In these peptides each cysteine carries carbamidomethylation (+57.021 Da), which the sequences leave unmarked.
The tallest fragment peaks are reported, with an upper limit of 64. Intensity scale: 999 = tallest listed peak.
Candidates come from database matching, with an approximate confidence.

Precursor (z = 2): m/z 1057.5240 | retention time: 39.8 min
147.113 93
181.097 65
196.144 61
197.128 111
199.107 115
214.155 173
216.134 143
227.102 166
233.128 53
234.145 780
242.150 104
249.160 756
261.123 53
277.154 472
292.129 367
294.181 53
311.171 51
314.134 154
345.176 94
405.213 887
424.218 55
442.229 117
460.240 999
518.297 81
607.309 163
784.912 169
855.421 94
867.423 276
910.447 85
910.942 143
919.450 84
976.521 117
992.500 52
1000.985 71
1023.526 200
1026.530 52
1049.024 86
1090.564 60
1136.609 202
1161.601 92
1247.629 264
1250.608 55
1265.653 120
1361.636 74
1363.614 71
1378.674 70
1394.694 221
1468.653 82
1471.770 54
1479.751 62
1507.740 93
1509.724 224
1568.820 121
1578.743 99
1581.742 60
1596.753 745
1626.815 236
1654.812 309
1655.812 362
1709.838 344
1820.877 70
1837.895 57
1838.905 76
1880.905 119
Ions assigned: 147.113 -> y1 +K | 234.145 -> y2 +S | 460.240 -> y4 +PE | 607.309 -> y5 +F | 867.423 -> y7 +PY | 1023.526 -> y8 +R | 1136.609 -> y9 +L | 1265.653 -> y10 +E | 1394.694 -> y11 +E | 1509.724 -> y12 +D | 1596.753 -> y13 +S | 1709.838 -> y14 +I | 855.421 -> y14++ | 1837.895 -> y15 +Q | 919.450 -> y15++ | 1000.985 -> y16++ +Y | 277.154 -> b2 +LY | 405.213 -> b3 +Q | 518.297 -> b4 +I | 1247.629 -> b10 | 1507.740 -> b12 +PY | 1654.812 -> b13 +F | 1880.905 -> b15 +PE | 216.134 -> y2-H2O | 345.176 -> y3-H2O | 442.229 -> y4-H2O | 1578.743 -> y13-H2O | 1820.877 -> y15-NH3 | 910.447 -> y15-H2O++ | 910.942 -> y15-NH3++ | 249.160 -> a2 | 1479.751 -> a12 | 1626.815 -> a13 | 199.107 -> internal PE-CO | 214.155 -> internal QI-CO | 227.102 -> internal PE | 233.128 -> internal PY-CO | 242.150 -> internal QI | 261.123 -> internal PY | 292.129 -> internal YQ | 314.134 -> internal PES | 1655.812 -> b13 isotope | 1838.905 -> y15 isotope
Best match: LYQISDEELRPYFPESK [0.99]
Molecular formula: C97H144N22O31; Calculated mass: 2113.0368 Da; Mass error: -1.6 ppm; Share of listed intensity explained: 87%; Bond coverage: 14 of 16; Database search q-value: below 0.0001; From protein: oligopeptidase A (prlC, B6EP81); Observed mass: 2113.033 Da

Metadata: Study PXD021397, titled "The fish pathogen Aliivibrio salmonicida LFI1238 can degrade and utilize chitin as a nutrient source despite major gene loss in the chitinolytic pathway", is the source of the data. The specimen is from Aliivibrio salmonicida LFI1238. Sample conditions: strain: LFI1238; medium: minimal medium with 1% beta-chitin as sole carbon source; time: mid-exponential phase. The proteins had been digested by trypsin. Acquired on Q Exactive with HCD.